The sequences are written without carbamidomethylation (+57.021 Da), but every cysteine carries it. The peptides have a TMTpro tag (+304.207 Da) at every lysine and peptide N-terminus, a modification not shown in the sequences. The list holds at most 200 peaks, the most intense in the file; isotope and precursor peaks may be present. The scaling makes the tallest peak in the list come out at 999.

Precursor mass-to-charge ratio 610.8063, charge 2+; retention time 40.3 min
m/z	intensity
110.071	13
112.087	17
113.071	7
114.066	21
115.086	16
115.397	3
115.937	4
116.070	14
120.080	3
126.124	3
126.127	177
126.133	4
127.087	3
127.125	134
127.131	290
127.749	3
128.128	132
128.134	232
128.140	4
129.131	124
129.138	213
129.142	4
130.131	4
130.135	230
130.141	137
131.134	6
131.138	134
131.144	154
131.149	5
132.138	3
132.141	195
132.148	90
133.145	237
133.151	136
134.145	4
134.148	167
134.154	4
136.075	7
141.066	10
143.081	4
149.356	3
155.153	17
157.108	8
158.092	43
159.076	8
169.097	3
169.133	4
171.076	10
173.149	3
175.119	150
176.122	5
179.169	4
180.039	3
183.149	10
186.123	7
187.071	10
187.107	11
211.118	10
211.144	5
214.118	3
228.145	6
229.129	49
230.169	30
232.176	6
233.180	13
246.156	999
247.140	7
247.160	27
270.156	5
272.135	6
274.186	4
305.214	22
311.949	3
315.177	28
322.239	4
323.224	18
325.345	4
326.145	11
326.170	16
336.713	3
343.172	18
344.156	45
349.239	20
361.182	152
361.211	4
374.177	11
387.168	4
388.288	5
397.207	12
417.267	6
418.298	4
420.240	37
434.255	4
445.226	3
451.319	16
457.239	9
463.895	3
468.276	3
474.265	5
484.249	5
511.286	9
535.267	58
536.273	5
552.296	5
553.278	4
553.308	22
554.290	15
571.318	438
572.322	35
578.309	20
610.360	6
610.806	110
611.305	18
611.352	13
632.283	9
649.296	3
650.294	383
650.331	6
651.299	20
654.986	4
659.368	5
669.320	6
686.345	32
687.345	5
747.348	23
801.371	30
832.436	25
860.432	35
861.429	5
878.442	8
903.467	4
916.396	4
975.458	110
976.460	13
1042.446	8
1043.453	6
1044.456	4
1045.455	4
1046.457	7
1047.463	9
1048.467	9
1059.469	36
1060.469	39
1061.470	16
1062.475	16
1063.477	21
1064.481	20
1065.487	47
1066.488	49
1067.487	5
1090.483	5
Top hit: DDDPLN(deam)AR (0.99)
Precursor error: -2.0 ppm | Backbone bonds with an ion: 7 of 7 | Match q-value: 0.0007 | Source protein: Collagen alpha-2(VI) chain (COL6A2, P12110) | Organism: Homo sapiens | Precursor neutral mass: 1219.598 Da
Peak annotations:
112.09 → immonium R-NH3
126.12 → tag reporter
126.13 → tag reporter
126.13 → tag reporter
127.13 → tag reporter
127.13 → tag reporter
128.13 → tag reporter
128.13 → tag reporter
128.14 → tag reporter
129.13 → tag reporter
129.14 → tag reporter
129.14 → tag reporter
130.13 → tag reporter
130.14 → tag reporter
130.14 → tag reporter
131.13 → tag reporter
131.14 → tag reporter
131.14 → tag reporter
131.15 → tag reporter
132.14 → tag reporter
132.14 → tag reporter
132.15 → tag reporter
133.15 → tag reporter
133.15 → tag reporter
134.15 → tag reporter
134.15 → tag reporter
134.15 → tag reporter
157.11 → y1-H2O
158.09 → y1-NH3
159.08 → internal-N(deam)A-CO
175.12 → y1
176.12 → y1 13C
183.15 → internal-PL-CO
187.07 → internal-N(deam)A
211.14 → internal-PL
228.15 → y2-H2O
229.13 → y2-NH3
246.16 → y2
247.16 → y2 13C
305.21 → cleaved tag
326.17 → internal-DPL
343.17 → y3-H2O
344.16 → y3-NH3
361.18 → y3
397.21 → internal-PLN(deam)A
420.24 → b1
457.24 → y4-NH3
474.27 → y4
535.27 → b2
536.27 → b2 13C
554.29 → y5-NH3
571.32 → y5
572.32 → y5 13C
610.81 → precursor++
611.31 → precursor++ 13C
632.28 → b3-H2O
650.29 → b3
651.30 → b3 13C
669.32 → y6-NH3
686.35 → y6
687.35 → y6 13C
747.35 → b4
801.37 → y7
832.44 → a5
860.43 → b5
861.43 → b5 13C
975.46 → b6
976.46 → b6 13C

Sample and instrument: Sample origin: Homo sapiens. The proteins had been digested by trypsin. For these measurements the instrument was Orbitrap Exploris 480 and fragmentation was done by HCD.